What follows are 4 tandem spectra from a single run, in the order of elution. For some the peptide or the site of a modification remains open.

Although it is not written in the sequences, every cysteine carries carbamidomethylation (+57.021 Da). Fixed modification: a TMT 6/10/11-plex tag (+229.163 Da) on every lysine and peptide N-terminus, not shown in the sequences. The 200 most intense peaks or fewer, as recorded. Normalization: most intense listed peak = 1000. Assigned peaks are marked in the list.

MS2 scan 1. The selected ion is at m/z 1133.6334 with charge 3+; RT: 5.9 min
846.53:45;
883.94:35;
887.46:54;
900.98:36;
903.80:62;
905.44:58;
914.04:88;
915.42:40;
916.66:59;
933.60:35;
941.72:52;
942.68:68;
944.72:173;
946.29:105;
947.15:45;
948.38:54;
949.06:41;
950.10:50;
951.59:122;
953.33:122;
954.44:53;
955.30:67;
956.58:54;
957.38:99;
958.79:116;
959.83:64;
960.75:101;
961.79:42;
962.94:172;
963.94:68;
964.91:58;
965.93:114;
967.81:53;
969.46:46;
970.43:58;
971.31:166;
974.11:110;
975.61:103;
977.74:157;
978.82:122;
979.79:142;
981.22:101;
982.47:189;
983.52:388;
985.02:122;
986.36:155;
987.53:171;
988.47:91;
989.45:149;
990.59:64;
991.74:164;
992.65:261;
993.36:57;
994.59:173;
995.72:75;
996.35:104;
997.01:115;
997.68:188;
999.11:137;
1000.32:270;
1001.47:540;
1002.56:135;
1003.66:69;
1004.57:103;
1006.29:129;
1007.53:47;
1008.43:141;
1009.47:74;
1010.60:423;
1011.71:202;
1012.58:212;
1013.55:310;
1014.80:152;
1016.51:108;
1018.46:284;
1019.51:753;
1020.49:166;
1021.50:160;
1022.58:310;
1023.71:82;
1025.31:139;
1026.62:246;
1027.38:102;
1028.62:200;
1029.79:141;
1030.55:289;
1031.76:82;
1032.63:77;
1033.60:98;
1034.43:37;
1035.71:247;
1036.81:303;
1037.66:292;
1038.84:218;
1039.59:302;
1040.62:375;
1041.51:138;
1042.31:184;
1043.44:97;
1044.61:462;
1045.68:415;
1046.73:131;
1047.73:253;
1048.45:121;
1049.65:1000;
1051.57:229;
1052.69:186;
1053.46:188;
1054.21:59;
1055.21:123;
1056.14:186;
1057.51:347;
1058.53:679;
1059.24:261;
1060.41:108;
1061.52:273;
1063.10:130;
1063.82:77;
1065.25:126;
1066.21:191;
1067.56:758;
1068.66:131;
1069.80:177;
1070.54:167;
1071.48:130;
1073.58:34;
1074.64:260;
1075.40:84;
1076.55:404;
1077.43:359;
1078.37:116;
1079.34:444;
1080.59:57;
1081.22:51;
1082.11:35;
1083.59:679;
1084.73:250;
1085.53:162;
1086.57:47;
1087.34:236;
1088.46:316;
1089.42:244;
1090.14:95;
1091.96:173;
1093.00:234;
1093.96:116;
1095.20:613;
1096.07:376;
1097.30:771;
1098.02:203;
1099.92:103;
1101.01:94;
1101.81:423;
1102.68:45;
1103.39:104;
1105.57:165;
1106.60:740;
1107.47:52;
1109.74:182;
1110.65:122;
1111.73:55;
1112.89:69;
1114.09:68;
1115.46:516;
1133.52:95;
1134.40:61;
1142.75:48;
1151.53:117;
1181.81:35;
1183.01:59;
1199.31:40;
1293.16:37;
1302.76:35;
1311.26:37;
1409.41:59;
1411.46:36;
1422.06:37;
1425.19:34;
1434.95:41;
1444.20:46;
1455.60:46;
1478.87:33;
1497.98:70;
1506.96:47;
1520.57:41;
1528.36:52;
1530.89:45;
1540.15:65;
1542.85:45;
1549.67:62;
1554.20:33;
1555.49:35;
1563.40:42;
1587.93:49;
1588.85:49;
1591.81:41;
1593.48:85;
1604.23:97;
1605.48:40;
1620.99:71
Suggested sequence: no reliable match
Measured neutral mass: 3397.878 Da

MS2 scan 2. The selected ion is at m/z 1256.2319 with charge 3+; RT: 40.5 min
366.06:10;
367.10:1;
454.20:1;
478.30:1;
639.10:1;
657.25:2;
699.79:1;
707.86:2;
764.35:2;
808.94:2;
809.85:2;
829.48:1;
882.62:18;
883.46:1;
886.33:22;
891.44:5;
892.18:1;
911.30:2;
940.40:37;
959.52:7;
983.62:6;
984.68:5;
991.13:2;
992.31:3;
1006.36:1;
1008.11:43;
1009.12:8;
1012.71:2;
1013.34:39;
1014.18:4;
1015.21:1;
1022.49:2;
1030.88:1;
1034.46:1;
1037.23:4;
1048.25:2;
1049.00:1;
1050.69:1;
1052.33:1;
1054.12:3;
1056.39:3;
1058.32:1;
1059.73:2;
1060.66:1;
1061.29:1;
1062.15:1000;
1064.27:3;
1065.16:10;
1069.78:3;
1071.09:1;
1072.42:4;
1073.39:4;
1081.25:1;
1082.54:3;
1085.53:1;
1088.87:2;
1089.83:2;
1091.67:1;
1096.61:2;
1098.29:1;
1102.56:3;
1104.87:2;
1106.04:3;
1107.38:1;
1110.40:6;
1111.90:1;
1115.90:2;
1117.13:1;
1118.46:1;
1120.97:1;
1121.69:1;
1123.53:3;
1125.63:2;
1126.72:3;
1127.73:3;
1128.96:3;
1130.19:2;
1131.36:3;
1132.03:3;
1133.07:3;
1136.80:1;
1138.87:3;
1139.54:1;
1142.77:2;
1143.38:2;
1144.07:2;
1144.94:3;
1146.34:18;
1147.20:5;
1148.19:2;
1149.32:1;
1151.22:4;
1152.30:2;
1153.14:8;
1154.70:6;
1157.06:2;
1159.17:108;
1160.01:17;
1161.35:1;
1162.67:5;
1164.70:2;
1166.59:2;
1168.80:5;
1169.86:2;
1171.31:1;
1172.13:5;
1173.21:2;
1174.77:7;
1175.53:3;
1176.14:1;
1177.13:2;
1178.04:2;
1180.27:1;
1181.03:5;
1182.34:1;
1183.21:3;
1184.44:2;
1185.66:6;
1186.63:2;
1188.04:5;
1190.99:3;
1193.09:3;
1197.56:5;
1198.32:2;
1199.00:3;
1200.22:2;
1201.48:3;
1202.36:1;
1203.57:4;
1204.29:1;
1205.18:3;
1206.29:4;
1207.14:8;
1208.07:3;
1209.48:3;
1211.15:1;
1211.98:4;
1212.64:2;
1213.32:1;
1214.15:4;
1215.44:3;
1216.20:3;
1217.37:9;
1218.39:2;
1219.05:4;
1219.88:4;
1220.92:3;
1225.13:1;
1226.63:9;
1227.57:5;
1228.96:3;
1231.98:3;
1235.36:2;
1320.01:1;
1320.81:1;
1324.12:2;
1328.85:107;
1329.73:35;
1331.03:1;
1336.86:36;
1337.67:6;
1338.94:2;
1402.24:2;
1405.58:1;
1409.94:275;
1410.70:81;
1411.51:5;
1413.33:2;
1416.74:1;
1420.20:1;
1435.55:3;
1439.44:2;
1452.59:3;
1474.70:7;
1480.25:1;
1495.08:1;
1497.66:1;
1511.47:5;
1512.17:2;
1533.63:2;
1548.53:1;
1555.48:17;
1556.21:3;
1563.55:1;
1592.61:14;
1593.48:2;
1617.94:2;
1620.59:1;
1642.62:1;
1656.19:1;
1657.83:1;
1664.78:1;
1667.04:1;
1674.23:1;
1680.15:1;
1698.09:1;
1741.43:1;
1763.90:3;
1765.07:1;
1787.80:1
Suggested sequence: unassigned
Measured neutral mass: 3765.674 Da

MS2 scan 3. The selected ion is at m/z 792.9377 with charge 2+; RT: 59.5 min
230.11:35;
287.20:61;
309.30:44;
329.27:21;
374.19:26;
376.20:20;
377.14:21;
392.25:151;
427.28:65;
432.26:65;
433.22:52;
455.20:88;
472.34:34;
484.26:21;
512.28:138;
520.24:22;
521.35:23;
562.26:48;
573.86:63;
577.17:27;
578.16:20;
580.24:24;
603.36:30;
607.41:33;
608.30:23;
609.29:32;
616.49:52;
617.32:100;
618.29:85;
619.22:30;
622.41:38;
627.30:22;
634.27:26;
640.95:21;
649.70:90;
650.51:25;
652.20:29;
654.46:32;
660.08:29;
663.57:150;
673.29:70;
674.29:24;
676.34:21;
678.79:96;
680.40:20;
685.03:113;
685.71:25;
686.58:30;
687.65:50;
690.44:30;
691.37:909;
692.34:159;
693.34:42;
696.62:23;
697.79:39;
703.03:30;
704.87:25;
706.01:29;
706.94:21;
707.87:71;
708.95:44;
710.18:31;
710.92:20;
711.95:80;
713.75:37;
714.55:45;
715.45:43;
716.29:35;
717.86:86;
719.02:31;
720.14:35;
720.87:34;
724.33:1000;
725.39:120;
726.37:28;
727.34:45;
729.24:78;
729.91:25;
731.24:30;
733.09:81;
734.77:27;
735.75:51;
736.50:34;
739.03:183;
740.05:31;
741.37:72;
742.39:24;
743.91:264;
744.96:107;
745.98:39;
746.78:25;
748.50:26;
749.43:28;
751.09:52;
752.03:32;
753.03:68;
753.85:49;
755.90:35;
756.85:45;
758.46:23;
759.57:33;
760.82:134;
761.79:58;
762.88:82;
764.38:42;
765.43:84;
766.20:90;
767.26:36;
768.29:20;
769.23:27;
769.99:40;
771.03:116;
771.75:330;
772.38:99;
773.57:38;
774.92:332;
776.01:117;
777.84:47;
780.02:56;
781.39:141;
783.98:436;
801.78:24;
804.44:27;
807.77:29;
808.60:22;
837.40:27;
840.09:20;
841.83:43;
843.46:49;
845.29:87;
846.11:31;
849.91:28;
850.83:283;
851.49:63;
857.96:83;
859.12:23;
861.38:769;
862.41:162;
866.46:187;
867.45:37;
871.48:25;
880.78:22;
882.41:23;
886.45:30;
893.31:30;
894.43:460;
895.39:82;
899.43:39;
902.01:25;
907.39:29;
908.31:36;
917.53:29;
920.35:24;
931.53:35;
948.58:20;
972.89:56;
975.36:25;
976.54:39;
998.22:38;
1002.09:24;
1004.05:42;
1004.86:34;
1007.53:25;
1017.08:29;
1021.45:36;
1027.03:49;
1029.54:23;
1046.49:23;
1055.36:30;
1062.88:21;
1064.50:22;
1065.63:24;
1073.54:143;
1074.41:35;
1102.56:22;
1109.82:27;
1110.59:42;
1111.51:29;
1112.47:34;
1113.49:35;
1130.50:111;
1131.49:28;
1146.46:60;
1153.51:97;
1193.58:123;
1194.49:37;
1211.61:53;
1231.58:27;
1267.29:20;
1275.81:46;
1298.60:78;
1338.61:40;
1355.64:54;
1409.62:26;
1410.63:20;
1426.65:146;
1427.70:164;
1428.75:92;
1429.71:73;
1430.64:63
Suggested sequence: unidentified
Measured neutral mass: 1583.861 Da

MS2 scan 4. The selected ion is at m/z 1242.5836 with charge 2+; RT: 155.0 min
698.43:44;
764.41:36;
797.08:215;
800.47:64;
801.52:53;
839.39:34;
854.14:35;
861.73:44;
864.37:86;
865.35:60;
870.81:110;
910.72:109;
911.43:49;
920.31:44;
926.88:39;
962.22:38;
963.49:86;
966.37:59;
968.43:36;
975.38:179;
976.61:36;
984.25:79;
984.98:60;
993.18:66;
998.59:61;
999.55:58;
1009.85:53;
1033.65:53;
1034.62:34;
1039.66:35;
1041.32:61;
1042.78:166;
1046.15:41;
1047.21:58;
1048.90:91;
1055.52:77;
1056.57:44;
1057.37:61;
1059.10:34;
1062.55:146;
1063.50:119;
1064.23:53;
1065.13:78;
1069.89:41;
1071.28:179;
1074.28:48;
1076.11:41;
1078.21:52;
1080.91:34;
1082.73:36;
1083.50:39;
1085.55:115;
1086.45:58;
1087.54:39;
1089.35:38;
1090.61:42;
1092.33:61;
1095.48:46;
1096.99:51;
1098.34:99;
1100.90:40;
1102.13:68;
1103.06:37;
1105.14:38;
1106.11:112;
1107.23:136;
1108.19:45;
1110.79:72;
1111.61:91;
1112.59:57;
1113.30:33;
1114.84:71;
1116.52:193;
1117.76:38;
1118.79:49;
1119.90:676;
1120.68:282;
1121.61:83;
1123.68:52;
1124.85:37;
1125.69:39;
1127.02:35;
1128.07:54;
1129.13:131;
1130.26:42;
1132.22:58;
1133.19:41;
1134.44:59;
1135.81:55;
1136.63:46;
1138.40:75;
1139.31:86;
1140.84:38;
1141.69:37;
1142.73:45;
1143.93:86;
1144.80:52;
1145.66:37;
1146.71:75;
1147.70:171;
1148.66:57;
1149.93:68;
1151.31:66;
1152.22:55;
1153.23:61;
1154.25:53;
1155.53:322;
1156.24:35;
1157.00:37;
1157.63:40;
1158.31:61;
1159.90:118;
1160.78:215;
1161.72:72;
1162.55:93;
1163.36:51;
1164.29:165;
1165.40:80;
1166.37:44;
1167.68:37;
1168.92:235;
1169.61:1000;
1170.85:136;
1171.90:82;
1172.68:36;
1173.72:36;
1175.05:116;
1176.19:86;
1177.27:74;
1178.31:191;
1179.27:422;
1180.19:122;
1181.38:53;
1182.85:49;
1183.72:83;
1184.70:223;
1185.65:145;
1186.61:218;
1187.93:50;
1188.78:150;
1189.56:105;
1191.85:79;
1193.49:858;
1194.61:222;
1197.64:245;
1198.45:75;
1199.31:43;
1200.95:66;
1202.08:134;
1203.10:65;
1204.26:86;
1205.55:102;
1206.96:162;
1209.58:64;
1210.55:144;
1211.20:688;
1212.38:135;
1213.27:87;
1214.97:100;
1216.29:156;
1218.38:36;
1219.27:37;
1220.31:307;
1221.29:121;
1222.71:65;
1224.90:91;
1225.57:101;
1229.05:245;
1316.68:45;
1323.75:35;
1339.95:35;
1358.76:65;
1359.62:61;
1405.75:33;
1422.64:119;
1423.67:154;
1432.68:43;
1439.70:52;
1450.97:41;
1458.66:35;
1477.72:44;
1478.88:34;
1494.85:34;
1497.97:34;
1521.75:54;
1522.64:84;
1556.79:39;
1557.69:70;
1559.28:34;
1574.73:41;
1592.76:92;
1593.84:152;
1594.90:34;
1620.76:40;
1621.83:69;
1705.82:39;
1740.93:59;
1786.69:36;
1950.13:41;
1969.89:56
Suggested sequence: none found
Measured neutral mass: 2483.153 Da

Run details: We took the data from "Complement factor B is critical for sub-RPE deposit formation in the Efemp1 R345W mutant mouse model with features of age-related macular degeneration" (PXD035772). Material from Mus musculus was analysed. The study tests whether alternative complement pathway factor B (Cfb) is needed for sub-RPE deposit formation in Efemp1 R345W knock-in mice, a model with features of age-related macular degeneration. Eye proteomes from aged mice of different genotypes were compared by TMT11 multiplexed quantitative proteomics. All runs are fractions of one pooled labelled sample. Whole eyes minus lens; reduction, alkylation, ethanol-chloroform precipitation, trypsin digestion, TMT11 labelling, pooled, high-pH reversed-phase fractionation into 12 fractions, SPS-MS3 on Orbitrap Fusion Lumos. Digestion was done with trypsin. Precursors were fragmented using CID; instrument: Orbitrap Fusion Lumos. MS2 resolution: low (0.5 m/z tolerance).